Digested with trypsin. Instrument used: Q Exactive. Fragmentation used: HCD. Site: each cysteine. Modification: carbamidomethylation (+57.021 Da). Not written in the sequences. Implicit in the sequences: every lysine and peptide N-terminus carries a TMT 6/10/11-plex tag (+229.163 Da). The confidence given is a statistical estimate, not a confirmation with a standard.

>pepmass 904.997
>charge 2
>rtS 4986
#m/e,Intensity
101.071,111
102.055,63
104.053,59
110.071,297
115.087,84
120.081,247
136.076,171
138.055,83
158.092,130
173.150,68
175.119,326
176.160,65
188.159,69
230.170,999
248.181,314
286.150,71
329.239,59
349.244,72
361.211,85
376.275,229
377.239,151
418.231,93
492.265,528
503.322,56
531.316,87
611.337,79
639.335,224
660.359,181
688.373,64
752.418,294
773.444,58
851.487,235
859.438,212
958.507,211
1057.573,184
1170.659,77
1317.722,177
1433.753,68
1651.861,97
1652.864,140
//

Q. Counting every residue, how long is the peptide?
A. Number of residues: 17.

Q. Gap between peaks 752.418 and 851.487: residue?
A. Gap: 99.069 | Match: valine (V) | Residue mass: 99.068

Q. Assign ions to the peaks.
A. 175.119 [y1 +R], 688.373 [y8], 859.438 [y11 +GGG], 958.507 [y12 +V], 1057.573 [y13 +V], 1170.659 [y14 +L], 1317.722 [y15 +F], 377.239 [b1 +F], 492.265 [b2 +D], 639.335 [b3 +F], 752.418 [b4 +L], 851.487 [b5 +V], 158.092 [y1-NH3], 286.150 [y3-NH3], 349.244 [a1], 611.337 [a3], 120.081 [Imm-F], 230.170 [intact tag]

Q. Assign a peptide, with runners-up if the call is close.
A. FDFLVVGGGSGGLAGAR 99%